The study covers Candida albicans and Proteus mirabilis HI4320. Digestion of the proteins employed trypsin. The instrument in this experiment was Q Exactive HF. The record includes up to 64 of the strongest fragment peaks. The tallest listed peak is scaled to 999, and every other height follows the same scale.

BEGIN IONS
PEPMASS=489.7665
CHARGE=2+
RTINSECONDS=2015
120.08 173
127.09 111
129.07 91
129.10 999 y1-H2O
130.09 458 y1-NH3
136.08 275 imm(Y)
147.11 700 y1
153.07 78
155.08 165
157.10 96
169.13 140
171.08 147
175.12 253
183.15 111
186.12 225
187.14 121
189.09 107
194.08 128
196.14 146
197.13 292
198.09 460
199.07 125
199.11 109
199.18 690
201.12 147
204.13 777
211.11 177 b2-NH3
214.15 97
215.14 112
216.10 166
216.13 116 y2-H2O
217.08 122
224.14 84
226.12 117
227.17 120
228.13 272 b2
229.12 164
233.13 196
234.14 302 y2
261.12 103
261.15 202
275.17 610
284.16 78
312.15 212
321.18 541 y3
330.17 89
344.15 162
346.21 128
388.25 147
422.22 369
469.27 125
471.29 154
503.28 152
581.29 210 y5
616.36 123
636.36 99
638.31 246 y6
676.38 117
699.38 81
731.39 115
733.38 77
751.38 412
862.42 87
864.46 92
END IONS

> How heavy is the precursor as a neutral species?
Neutral mass = 2 × (m/z − 1.00728) = 977.518 Da.

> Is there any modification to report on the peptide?
No, none.

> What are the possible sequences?
VQLGPYSSK, probability 0.99
Another precursor seems to contribute: M[+15.9949]TDLDLAGK (2+, m/z 490.24): y2 204.13, y3 275.17, y4 388.25, y5 503.28, y6 616.36, y7 731.39